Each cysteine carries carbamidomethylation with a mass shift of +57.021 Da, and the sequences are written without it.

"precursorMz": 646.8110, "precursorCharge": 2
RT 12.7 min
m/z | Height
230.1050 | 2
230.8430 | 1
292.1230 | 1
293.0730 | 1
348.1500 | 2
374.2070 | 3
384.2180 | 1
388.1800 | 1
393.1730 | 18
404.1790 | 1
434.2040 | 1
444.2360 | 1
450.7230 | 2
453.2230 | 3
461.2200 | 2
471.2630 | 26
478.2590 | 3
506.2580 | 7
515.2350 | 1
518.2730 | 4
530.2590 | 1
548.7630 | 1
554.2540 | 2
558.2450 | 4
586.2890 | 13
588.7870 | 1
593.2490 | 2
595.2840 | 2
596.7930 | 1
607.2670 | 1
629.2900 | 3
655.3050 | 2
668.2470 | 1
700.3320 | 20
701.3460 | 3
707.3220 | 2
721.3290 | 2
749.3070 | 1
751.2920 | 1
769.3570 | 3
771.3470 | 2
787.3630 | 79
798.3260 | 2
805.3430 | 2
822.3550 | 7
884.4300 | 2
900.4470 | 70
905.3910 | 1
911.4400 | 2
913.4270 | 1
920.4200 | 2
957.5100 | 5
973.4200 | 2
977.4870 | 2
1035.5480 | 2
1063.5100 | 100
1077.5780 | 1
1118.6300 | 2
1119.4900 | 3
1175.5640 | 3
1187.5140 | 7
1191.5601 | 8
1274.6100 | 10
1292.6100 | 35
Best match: TQYLSNDPAQR
Certainty: 99%
Modified residues: none
Elemental formula: C54H85N17O20
Precursor error: -6.4 ppm
Bonds covered: 8 of 10
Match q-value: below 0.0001
From protein: NAD(P)-binding protein (PDIGIT_LOCUS10507, A0A9W4UK09)
Protein's organism: Periconia digitata
Explained peaks: y3 = 374.2070 | b3 = 393.1730 | y8²⁺ = 450.7230 | y4 = 471.2630 | a4 = 478.2590 | b4 = 506.2580 | y5 = 586.2890 | y6 = 700.3320 | b6 = 707.3220 | y7-H2O = 769.3570 | y7 = 787.3630 | b7 = 822.3550 | y8 = 900.4470 | b9-NH3 = 973.4200 | y9 = 1063.5100 | y10 = 1191.5601 | precursor = 1292.6100

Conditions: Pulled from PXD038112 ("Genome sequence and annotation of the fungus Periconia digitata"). Source organism: Periconia digitata. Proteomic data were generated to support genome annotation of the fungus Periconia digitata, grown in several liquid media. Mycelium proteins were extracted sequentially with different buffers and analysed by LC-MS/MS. Recorded for this sample: strain: Y3 (CNCM I-4278); material: mycelium. Digestion protease: trypsin. Mass spectrometer: timsTOF Pro.